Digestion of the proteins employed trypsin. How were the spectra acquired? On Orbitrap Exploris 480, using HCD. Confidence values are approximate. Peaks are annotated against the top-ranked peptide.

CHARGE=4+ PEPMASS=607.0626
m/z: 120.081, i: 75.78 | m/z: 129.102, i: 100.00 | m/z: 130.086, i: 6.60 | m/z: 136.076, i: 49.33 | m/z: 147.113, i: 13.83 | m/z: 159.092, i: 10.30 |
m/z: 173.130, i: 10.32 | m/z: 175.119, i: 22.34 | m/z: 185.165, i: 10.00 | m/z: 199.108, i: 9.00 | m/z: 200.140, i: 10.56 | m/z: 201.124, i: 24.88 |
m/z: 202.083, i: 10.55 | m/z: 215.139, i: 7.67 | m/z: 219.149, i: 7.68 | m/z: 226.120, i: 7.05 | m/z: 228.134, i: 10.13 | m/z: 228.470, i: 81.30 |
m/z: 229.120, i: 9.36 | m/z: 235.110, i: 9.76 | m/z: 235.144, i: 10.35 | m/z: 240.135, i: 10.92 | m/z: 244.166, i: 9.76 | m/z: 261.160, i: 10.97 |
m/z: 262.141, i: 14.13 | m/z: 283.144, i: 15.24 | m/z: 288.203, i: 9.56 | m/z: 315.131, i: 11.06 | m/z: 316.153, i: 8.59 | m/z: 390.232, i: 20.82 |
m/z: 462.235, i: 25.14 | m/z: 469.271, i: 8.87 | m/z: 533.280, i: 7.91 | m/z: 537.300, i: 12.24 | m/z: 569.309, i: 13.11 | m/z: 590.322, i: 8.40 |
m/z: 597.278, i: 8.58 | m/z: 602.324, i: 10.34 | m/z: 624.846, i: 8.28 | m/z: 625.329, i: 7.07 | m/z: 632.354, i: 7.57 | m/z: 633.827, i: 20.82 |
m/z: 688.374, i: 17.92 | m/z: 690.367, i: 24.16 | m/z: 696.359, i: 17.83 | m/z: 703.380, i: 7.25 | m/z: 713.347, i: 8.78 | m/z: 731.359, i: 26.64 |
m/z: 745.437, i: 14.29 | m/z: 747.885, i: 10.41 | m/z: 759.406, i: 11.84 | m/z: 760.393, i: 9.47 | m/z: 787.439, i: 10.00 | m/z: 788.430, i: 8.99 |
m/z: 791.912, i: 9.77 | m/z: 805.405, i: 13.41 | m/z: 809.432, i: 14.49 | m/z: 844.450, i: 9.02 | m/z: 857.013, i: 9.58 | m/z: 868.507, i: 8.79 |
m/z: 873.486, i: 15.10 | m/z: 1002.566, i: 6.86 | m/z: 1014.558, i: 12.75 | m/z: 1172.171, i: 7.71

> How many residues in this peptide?
It contains 21 residues.

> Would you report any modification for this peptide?
Yes, this peptide has oxidation on M18.

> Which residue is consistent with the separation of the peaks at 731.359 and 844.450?
The difference is 113.091, which corresponds to leucine or isoleucine (L/I), residue mass 113.084.

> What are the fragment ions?
175.12 y(1); 597.28 y(4); 696.36 y(5); 809.43 y(6); 469.27 y(7)(2+); 569.31 y(9)(2+); 633.83 y(10)(2+); 690.37 y(11)(2+); 747.89 y(12)(2+); 731.36 b(7); 844.45 b(8); 533.28 y(4)-CH4SO; 632.35 y(5)-CH4SO; 745.44 y(6)-CH4SO; 240.14 b(2)-H2O; 713.35 b(7)-H2O; 316.15 internal-DLS; 120.08 imm(F)

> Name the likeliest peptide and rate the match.
EKGSTLDLSDLEAEKLVM[+15.9949]FQR (0.99)

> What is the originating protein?
Stearoyl-CoA desaturase (SCD, O00767), residues 195 to 215.